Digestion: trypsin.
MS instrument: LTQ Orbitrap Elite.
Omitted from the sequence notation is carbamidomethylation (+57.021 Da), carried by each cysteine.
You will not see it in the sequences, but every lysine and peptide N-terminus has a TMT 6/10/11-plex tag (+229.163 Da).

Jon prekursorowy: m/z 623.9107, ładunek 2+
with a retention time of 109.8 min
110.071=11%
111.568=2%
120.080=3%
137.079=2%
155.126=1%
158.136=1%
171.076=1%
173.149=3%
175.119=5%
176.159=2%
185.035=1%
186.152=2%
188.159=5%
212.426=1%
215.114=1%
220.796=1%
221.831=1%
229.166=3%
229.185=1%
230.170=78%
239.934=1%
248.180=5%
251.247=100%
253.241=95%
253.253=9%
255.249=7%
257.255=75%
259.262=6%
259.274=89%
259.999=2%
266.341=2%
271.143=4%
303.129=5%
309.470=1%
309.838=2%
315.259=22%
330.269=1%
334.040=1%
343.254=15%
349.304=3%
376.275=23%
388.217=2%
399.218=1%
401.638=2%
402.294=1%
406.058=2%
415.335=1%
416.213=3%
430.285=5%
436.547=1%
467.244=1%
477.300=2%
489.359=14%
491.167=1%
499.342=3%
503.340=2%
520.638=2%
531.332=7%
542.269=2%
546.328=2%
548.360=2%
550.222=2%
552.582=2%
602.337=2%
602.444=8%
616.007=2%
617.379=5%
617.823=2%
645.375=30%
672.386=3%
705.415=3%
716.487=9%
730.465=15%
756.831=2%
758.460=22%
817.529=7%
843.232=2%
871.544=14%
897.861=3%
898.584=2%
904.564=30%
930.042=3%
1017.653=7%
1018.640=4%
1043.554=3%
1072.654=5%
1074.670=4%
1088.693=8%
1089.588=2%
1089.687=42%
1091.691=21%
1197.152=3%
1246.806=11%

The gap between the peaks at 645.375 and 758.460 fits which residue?
Observed 113.085, residue mass 113.084, matched to leucine or isoleucine (L/I).

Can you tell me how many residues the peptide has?
It has 7 residues.

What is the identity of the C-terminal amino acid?
Lysine, symbol K.

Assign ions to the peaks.
y1 +K = 376.28, y2 +I = 489.36, y3 +I = 602.44, y4 +N = 716.49, y5 +T = 817.53, y6 +S = 904.56, b1 +I = 343.25, b2 +S = 430.29, b3 +T = 531.33, b4 +N = 645.38, b5 +I = 758.46, b6 +I = 871.54, a1 = 315.26, a2 = 402.29, a3 = 503.34, a4 = 617.38, a5 = 730.47, precursor = 1246.81, int(STN) = 303.13, int(STNI) = 416.21, cleaved tag = 230.17

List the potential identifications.
ISTNIIK - 95%

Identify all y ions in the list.
y1, y2, y3, y4, y5 and y6.

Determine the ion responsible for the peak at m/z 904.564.
m/z 904.564 represents y6, namely the last 6 residues (STNIIK), charge 1+.

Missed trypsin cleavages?
No missed cleavages.

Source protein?
Kinesin-like protein 6 (MGAL_10B076304, A0A8B6FW02), residues 905 to 911; it is shared, with other genes numbering 4.